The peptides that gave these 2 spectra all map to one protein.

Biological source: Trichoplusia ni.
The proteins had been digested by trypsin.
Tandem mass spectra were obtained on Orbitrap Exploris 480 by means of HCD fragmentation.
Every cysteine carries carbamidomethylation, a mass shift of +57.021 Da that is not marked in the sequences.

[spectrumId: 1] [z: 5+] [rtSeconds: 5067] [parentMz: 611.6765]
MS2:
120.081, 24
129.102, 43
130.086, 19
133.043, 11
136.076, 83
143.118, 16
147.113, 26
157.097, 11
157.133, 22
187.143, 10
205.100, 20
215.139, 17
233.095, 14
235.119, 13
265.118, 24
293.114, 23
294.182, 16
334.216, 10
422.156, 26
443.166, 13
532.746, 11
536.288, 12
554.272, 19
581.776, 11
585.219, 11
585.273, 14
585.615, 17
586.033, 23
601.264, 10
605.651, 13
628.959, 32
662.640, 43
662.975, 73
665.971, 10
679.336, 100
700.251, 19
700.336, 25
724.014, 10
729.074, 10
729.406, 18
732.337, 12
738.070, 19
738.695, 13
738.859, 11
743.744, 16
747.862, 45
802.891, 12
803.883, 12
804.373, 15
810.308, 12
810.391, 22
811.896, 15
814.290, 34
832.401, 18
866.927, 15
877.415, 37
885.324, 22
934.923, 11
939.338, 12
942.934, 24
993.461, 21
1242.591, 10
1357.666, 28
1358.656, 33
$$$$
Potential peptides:
1) YEEYDNAALTMMQHPTEAWREGHFK	very high
Ion assignments: y1 = 147.113 | y2 = 294.182 | y11 = 1357.666 | y11^2 = 679.336 | y12^2 = 747.862 | y13^2 = 811.896 | y14^2 = 877.415 | y14^3 = 585.273 | y15^2 = 942.934 | y15^3 = 628.959 | y16^2 = 993.461 | y16^3 = 662.640 | y17^3 = 700.336 | y18^3 = 724.014 | b2 = 293.114 | b3 = 422.156 | b4 = 585.219 | b5 = 700.251 | b6 = 814.290 | b7 = 885.324 | y1-H2O = 129.102 | y1-NH3 = 130.086 | y10-H2O = 1242.591 | y12-H2O^2 = 738.859 | y13-H2O^2 = 802.891 | b8-NH3 = 939.338 | a2 = 265.118 | LT-CO internal = 187.143 | TM-CO internal = 205.100 | LT internal = 215.139 | TM internal = 233.095 | HP internal = 235.119 | imm(F) = 120.081 | imm(Y) = 136.076 | y16^3 isotope = 662.975

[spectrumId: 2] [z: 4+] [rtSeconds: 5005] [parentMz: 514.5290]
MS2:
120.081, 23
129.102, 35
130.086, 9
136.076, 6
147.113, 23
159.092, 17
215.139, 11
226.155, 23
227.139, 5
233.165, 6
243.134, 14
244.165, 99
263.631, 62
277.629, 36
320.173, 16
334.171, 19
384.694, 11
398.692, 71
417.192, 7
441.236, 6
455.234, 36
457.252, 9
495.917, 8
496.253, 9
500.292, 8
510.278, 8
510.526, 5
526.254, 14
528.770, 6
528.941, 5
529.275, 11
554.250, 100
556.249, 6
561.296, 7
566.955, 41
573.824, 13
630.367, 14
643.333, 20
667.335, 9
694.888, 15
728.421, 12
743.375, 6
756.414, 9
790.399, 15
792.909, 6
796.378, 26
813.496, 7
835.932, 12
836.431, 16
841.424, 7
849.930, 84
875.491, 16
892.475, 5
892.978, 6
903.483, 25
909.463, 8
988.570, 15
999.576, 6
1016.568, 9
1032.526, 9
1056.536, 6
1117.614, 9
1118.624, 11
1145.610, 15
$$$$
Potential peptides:
1) MREHLELFWSRVNIPK	very high
Ion assignments: y1 = 147.113 | y2 = 244.165 | y7 = 813.496 | y8 = 999.576 | y8^2 = 500.292 | y9^2 = 573.824 | y10^2 = 630.367 | y11^2 = 694.888 | b3 = 417.192 | b4 = 554.250 | b4^2 = 277.629 | b5 = 667.335 | b5^2 = 334.171 | b6 = 796.378 | b6^2 = 398.692 | b7 = 909.463 | b7^2 = 455.234 | b8 = 1056.536 | b8^2 = 528.770 | b11^2 = 743.375 | b11^3 = 495.917 | b12^2 = 792.909 | b12^3 = 528.941 | b13^2 = 849.930 | b13^3 = 566.955 | y1-H2O = 129.102 | y1-NH3 = 130.086 | y2-H2O = 226.155 | y2-NH3 = 227.139 | b13-NH3^2 = 841.424 | a4 = 526.254 | parent-NH3^4 = 510.278 | LE-CO internal = 215.139 | LE internal = 243.134 | SRVN internal = 457.252 | imm(F) = 120.081 | imm(W) = 159.092 | b11^3 isotope = 496.253 | parent-NH3^4 isotope = 510.526

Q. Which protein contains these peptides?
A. Clathrin heavy chain (LOC113493842, A0A7E5VH70).